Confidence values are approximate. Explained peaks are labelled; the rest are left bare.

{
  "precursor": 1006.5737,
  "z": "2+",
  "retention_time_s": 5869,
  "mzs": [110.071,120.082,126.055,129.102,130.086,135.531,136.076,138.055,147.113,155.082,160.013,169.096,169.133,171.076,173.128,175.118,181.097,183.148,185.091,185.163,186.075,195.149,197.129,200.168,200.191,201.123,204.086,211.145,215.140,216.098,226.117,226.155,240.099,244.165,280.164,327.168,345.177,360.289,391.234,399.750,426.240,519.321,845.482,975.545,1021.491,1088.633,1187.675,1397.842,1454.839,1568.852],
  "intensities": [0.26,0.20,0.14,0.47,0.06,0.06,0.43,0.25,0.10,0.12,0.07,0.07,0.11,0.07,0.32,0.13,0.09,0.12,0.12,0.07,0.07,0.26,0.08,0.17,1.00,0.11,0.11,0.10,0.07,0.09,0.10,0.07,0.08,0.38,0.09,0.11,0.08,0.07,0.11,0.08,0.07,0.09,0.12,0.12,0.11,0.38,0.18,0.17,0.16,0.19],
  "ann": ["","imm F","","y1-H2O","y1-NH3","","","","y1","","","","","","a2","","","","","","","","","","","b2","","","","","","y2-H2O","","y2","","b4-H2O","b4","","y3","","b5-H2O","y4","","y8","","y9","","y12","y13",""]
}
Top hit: TVSGVNGPLVILDEVKFPK [secure]
PTMs: none
Chemical formula: C93H154N22O27
Share of listed intensity explained: 37%
Cleavages seen: 10 of 18
Neutral mass: 2011.133 Da

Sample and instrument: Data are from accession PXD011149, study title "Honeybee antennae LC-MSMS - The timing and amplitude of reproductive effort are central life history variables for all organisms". The specimen is from Apis mellifera. The digestion used trypsin. Measurements were performed with Q Exactive as the instrument.